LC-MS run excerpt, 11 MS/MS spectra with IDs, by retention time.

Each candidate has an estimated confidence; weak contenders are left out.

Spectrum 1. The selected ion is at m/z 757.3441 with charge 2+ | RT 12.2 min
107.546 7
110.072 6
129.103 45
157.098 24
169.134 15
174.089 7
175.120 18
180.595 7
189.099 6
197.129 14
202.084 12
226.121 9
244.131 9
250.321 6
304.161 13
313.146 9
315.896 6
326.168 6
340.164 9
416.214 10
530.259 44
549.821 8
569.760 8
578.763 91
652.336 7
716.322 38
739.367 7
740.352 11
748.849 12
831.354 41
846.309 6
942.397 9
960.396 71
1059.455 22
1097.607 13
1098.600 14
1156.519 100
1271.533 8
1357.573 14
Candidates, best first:
  GVSNPVEDGEPEER [confident]
Fragment assignments:
ion	m/z
y(10)	1156.519
y(10) 2+	578.763
y(8)	960.396
a(2)	129.103
y(4)	530.259
y(7)	831.354
y(6)	716.322
b(2)	157.098
y(9)	1059.455
y(1)	175.120
internal PV-CO	169.134
y(12)	1357.573
internal PV	197.129
y(2)	304.161
internal SN	202.084
b(4)-H2O	340.164
b(3)	244.131
b(3)-H2O	226.121
y(8)-H2O	942.397
y(10)-H2O 2+	569.760
internal SN-CO	174.089

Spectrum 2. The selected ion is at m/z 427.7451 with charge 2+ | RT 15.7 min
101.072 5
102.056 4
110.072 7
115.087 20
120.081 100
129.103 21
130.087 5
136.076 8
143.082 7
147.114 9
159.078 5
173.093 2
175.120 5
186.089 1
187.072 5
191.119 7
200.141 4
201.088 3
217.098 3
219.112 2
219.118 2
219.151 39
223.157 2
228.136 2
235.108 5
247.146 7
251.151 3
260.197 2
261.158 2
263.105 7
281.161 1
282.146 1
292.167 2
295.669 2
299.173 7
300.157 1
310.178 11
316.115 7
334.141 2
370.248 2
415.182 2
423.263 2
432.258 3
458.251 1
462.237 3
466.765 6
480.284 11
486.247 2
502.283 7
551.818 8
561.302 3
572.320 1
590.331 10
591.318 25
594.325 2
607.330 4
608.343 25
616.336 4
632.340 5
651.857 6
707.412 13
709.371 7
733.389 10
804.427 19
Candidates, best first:
  FVQGLYK [confident]
Fragment assignments:
ion	m/z
immonium F	120.081
a(2)	219.151
y(5)	608.343
y(5)-NH3	591.318
y(1)-H2O	129.103
y(6)	707.412
y(4)	480.284
y(2)	310.178
y(1)	147.114
immonium Y	136.076
internal QGL	299.173
b(2)	247.146
y(1)-NH3	130.087
immonium Q	101.072
internal VQ-CO	200.141
internal QGLY	462.237
y(3)	423.263
internal VQ	228.136
y(2)-H2O	292.167
internal QG	186.089
Further peaks fit a co-eluting peptide: AAFDAEVAKATAEKER (4+), giving b(2) 143.082, y(1) 175.120, y(3) 432.258, y(4) 561.302, y(5) 632.340, y(6) 733.389, y(7) 804.427

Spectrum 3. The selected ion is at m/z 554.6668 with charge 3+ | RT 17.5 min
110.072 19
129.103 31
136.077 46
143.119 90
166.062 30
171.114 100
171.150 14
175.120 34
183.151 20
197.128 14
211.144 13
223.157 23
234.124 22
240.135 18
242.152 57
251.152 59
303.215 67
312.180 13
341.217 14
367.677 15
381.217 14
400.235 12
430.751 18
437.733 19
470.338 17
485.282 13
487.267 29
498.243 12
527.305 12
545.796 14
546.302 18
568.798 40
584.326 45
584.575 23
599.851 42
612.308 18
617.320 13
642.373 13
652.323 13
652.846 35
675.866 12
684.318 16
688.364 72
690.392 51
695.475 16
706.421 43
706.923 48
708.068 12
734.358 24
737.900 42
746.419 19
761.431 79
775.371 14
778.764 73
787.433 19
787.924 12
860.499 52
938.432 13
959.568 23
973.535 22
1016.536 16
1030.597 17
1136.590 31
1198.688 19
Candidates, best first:
  LHPLTQNYPKPLLK [fairly confident]
Fragment assignments:
ion	m/z
b(2)	251.152
b(6)	690.392
y(12) 2+ isotope	706.923
immonium Y	136.077
y(12) 2+	706.421
y(1)-H2O	129.103
a(2)	223.157
immonium H	110.072
y(4)	470.338
y(6)	695.475
Further peaks fit a co-eluting peptide: VAAVVPDSAHRPIVYPAAVVAGSKDKR (5+), giving b(2) 171.114, y(1) 175.120, b(3) 242.152, y(2) 303.215, b(4) 341.217, y(7) 761.431, y(8) 860.499, y(9) 959.568, y(10) 1030.597, y(12) 1198.688

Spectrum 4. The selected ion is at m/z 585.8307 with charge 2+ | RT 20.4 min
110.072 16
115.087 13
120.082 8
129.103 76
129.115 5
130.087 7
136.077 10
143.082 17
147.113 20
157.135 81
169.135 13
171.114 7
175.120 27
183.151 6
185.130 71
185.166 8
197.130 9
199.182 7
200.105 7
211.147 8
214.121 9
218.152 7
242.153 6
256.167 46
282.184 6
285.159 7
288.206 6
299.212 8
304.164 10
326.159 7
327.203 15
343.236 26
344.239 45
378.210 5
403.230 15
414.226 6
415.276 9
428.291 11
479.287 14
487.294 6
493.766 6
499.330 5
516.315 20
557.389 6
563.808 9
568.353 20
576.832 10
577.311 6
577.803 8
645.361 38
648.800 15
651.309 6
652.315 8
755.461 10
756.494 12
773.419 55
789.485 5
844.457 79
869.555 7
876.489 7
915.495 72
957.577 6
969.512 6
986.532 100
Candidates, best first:
  ALAAAQELVER [confident]
Fragment assignments:
ion	m/z
y(9)	986.532
a(2)	157.135
y(7)	844.457
y(8)	915.495
b(2)	185.130
y(6)	773.419
b(3)	256.167
y(5)	645.361
y(1)	175.120
y(4)	516.315
internal AA	143.082
b(4)	327.203
y(3)	403.230
internal AA-CO	115.087
y(2)	304.164
internal AAA	214.121
a(4)	299.212
internal AQ	200.105
y(9)-NH3	969.512
y(9) 2+	493.766
y(6)-H2O 2+	378.210
immonium R	129.115

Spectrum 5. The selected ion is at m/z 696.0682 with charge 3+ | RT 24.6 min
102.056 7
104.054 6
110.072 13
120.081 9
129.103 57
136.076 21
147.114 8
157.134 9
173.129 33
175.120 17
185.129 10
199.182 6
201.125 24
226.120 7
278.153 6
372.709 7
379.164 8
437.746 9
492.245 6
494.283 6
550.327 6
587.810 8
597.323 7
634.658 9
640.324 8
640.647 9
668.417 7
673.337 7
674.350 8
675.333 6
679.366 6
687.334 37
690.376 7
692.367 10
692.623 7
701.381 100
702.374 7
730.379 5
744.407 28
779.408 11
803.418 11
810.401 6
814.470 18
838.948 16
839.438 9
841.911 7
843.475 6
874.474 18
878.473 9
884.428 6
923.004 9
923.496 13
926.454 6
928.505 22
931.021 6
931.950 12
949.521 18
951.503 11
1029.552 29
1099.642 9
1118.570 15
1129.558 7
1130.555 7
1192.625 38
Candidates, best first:
  LKTDKTIIADLPEKIEMK [fairly confident]
Fragment assignments:
ion	m/z
y(1)-H2O	129.103
y(7)	874.474
y(16) 2+	923.004
y(7) 2+	437.746
b(10)	1099.642
y(1)	147.114
immonium E	102.056
y(8) 2+	494.283
immonium M	104.054
y(2)	278.153
b(10) 2+	550.327

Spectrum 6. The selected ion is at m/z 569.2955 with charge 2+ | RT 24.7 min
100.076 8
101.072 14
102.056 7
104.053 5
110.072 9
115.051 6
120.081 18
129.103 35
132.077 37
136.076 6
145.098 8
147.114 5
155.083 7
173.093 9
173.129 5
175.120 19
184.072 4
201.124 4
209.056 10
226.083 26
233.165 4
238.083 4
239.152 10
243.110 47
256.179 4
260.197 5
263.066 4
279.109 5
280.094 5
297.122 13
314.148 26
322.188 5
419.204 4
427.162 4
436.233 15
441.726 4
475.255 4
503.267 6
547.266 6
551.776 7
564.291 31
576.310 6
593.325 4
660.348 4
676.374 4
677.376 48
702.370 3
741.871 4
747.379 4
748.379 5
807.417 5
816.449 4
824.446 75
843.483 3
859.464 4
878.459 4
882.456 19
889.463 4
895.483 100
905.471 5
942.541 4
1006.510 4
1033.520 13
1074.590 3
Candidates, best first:
  NQAFLQNFR [confident]
Fragment assignments:
ion	m/z
y(7)	895.483
y(6)	824.446
y(5)	677.376
b(2)	243.110
y(4)	564.291
b(2)-NH3	226.083
b(3)	314.148
y(1)	175.120
immonium F	120.081
y(3)	436.233
immonium Q	101.072
b(3)-NH3	297.122
y(4)-NH3	547.266
internal FLQN	503.267
y(2)	322.188
y(6)-NH3	807.417
y(8)-NH3	1006.510
y(7)-NH3	878.459
y(3)-NH3	419.204
y(5)-NH3	660.348

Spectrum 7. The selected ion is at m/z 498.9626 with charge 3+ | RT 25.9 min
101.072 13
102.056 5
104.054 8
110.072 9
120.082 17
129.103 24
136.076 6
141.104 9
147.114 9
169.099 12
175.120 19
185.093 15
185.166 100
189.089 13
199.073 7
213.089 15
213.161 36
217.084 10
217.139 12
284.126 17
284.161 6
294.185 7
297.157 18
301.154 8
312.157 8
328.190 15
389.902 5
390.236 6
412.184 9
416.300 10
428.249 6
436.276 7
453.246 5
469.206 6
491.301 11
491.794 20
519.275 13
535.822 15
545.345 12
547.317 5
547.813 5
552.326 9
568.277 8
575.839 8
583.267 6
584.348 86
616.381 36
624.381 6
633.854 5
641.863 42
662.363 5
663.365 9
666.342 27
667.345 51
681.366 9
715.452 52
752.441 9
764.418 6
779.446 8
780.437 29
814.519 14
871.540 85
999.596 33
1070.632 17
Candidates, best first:
  LVDPAQGVVAELKR [confident]
Fragment assignments:
ion	m/z
a(2)	185.166
y(11) 2+	584.348
y(8)	871.540
y(6)	715.452
y(12) 2+	641.863
y(5)	616.381
b(2)	213.161
y(9)	999.596
b(8)	780.437
y(9)-NH3 2+	491.794
y(1)	175.120
internal PAQ	297.157
internal DPA	284.126
y(10)	1070.632
internal DP	213.089
internal DP-CO	185.093
y(10) 2+	535.822
b(3)	328.190
y(7)	814.519
immonium Q	101.072
internal PA	169.099
y(4)	545.345
y(9)-H2O 2+	491.301
y(3)	416.300
internal PA-CO	141.104
internal DPAQ	412.184
b(7)	681.366
y(11)-NH3 2+	575.839
internal VDP	312.157
y(8) 2+	436.276
y(11) 3+ isotope	390.236
internal PAQGV	453.246
immonium E	102.056
y(11) 3+	389.902

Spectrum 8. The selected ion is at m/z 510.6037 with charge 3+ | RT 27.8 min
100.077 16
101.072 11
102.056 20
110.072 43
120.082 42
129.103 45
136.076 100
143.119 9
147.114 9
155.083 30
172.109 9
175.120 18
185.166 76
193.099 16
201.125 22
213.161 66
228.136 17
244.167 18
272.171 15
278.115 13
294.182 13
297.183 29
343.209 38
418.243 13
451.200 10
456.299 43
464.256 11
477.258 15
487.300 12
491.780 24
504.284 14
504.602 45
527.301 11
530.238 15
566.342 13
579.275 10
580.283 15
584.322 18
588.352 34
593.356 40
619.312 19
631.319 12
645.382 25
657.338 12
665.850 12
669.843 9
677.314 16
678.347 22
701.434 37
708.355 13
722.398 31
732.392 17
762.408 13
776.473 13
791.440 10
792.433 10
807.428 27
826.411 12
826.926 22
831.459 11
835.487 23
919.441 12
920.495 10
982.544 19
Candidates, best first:
  QAYNAFLEHLAPR [confident]
Fragment assignments:
ion	m/z
immonium Y	136.076
precursor-H2O 3+	504.602
y(4)	456.299
immonium H	110.072
immonium F	120.082
y(5)	593.356
y(3)	343.209
y(6)	722.398
y(5) 2+	297.183
y(8) 2+	491.780
y(7)	835.487
b(12) 2+	678.347
immonium E	102.056
y(8)	982.544
y(10) 2+	584.322
y(1)	175.120
b(6)-H2O	677.314
b(5)-H2O	530.238
y(2)	272.171
internal YN	278.115
y(7) 2+	418.243
b(8)-H2O	919.441
y(11)-NH3 2+	657.338
y(11) 2+	665.850
y(9) 2+	527.301
a(1)	101.072
y(3) 2+	172.109
b(12)-NH3 2+	669.843

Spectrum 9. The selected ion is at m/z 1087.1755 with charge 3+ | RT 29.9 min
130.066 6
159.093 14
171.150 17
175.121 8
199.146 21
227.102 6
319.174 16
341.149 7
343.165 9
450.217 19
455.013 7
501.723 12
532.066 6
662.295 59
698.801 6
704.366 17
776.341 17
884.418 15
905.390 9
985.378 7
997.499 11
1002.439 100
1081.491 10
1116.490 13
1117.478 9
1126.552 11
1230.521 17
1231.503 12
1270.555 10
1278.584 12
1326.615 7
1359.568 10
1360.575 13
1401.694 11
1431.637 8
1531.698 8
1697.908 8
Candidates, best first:
  VVLDNYPEDKVEWLEAENNPENPDMGSR [fairly confident]
Fragment assignments:
ion	m/z
y(9)	1002.439
y(6)	662.295
b(2)	199.146
y(4)	450.217
b(6)	704.366
y(7)	776.341
a(2)	171.150
y(11)	1230.521
y(3)	319.174
immonium W	159.093
y(10)	1116.490
y(12) isotope	1360.575
y(22) 2+	1278.584
y(9) 2+	501.723
b(12)	1401.694
y(12)	1359.568
precursor-NH3 3+	1081.491
y(8)	905.390
internal LDN	343.165
y(1)	175.121
internal NPE	341.149
internal PE	227.102

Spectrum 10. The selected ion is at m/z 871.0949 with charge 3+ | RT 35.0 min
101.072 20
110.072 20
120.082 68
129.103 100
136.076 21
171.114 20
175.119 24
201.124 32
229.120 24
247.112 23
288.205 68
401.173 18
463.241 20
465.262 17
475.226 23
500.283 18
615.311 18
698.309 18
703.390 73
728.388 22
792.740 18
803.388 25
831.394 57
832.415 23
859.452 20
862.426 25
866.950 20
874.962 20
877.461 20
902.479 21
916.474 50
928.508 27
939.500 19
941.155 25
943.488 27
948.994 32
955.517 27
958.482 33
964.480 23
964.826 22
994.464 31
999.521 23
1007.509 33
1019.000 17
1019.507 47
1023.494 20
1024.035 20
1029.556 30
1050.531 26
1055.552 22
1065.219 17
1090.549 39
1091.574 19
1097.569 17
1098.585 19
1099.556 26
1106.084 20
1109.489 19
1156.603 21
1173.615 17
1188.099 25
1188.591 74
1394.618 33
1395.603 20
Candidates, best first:
  RPESFWLISTPSTDYPSLDEDR [fairly confident]
Fragment assignments:
ion	m/z
immonium F	120.082
y(7)	831.394
b(7)	916.474
y(12)	1394.618
y(8)	994.464
b(8)	1029.556
b(9)-NH3	1099.556
b(6)	803.388
y(1)	175.119
immonium Y	136.076
y(9)	1109.489
b(9)-H2O	1098.585
y(3)-H2O	401.173

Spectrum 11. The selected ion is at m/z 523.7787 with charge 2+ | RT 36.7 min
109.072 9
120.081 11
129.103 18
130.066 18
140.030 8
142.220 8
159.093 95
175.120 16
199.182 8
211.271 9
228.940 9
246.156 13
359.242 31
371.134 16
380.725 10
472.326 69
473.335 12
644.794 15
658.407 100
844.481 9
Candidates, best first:
  DSWWLIAR [confident]
Fragment assignments:
ion	m/z
y(5)	658.407
immonium W	159.093
y(4)	472.326
y(3)	359.242
y(1)	175.120
b(3)-H2O	371.134
y(2)	246.156
y(6)	844.481

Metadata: The sample was prepared from Acididesulfobacillus acetoxydans. Digestion enzyme: trypsin. The peptide ions were fragmented by HCD; the mass spectrometer was Orbitrap Exploris 480.